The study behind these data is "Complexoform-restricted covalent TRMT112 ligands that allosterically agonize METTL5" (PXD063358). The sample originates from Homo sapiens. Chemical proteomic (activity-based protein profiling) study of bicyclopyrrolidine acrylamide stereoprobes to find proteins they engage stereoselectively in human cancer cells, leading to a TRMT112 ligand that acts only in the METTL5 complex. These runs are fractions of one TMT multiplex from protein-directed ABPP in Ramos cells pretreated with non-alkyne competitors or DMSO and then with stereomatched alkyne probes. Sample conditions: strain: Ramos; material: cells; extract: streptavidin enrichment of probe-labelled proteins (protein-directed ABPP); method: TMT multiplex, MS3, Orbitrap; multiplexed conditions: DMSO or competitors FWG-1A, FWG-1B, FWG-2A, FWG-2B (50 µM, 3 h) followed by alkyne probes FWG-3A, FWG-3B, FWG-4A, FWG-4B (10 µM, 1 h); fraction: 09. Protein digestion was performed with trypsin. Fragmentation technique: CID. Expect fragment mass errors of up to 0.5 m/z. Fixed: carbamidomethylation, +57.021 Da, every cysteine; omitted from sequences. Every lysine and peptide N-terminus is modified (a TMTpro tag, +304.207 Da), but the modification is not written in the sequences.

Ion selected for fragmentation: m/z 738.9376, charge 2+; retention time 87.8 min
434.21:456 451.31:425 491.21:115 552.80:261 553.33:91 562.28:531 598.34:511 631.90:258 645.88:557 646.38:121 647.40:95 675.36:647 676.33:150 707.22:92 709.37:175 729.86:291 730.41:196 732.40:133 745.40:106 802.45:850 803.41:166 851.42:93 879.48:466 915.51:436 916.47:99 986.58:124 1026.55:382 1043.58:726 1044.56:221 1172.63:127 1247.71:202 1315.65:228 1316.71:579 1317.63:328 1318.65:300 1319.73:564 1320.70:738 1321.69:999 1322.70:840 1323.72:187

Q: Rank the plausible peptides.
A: EGALGFFK (prob. 99%)

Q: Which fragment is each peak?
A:
434.21 b1
451.31 y1
491.21 b2
562.28 b3
598.34 y2
675.36 b4
676.33 b4 M+1
729.86 precursor-H2O²⁺
732.40 b5
745.40 y3
802.45 y4
803.41 y4 M+1
851.42 a6
879.48 b6
915.51 y5
916.47 y5 M+1
986.58 y6
1026.55 b7
1043.58 y7
1044.56 y7 M+1